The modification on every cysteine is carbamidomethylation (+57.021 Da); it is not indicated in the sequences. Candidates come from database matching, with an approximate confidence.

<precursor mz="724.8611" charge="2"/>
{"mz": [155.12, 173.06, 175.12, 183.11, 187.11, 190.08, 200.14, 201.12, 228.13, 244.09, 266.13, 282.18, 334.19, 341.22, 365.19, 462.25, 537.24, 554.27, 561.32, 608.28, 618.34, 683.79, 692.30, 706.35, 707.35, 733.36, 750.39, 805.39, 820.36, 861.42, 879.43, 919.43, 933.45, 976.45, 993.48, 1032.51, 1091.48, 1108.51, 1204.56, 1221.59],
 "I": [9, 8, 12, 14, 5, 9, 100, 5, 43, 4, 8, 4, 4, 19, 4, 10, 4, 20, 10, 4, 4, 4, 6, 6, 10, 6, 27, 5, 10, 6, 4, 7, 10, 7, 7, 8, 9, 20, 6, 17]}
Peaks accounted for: 190.08: y2 +GN | 554.27: y5 +HQV | 750.39: y7 +PV | 879.43: y8 +E | 993.48: y9 +N | 1108.51: y10 +D | 1221.59: y11 +L | 228.13: b2 +NL | 341.22: b3 +L | 1032.51: b9 | 173.06: y2-NH3 | 537.24: y5-NH3 | 733.36: y7-NH3 | 861.42: y8-H2O | 976.45: y9-NH3 | 1091.48: y10-NH3 | 1204.56: y11-NH3 | 200.14: a2 | 244.09: int NE | 266.13: int HQ | 365.19: int VHQ | 462.25: int PVHQ | 561.32: int PVHQV | 618.34: int PVHQVG
Plausible peptides:
1. NLLDNEPVHQVGN, firm, 99%
Modified residues: none | Chemical formula: C61H97N19O22 | Monoisotopic mass: 1447.7056 Da | Share of listed intensity explained: 76% | Cleavages seen: 8 of 12 | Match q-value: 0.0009 | Specificity: one end was not made by the enzyme | Residues the ladder does not order: N1-L2, P7-V8, Q10-V11, G12-N13

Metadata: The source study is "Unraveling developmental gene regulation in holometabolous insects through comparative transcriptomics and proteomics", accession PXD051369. Source organism: Bombyx mori. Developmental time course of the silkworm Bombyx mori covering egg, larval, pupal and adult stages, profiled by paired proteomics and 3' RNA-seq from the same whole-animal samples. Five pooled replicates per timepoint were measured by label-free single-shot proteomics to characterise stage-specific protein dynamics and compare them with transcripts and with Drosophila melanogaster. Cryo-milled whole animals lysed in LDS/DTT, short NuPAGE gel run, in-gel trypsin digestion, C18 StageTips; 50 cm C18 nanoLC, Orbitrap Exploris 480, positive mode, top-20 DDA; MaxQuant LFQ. Sample conditions: material: whole animal; time: pupa, day 3 post-pupation; stage: pupa. For digestion, trypsin was used. The peptide ions were fragmented by HCD; the mass spectrometer was Orbitrap Exploris 480.